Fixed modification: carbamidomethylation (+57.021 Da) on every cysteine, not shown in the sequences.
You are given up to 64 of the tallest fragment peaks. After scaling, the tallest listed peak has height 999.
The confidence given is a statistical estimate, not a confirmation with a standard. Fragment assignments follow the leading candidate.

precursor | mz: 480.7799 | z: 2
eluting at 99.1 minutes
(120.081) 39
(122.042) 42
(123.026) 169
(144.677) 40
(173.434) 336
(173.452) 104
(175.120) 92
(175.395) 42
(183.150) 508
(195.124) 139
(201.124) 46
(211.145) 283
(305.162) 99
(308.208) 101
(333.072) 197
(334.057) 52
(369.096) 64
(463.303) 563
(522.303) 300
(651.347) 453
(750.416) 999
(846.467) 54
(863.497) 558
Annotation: 120.081 is immonium F, 175.120 is y1, 183.150 is a2, 201.124 is int SI, 211.145 is b2, 305.162 is y2-NH3, 522.303 is y4, 651.347 is y5, 750.416 is y6, 846.467 is y7-NH3, 863.497 is y7
Peptide: PLVESIFR
P(correct): 0.99
Modifications: none
Bonds covered: 5 of 7
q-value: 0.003
From protein: Kinesin-like protein KIF2B (Kif2b, Q8C0N1)
Location: 286-293
Species: Mus musculus
Measured neutral mass: 959.545 Da
Order not fixed by the main ion series: S5-F7

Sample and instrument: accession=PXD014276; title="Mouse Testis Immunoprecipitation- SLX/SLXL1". Organism(s): Mus musculus. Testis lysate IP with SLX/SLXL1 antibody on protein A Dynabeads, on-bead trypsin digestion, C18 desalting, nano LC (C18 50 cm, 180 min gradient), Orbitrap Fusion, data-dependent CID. Sample details: material: testis lysate; treatment: SLX/SLXL1 antibody immunoprecipitation. The protein sample was treated with trypsin for digestion. These are HCD spectra.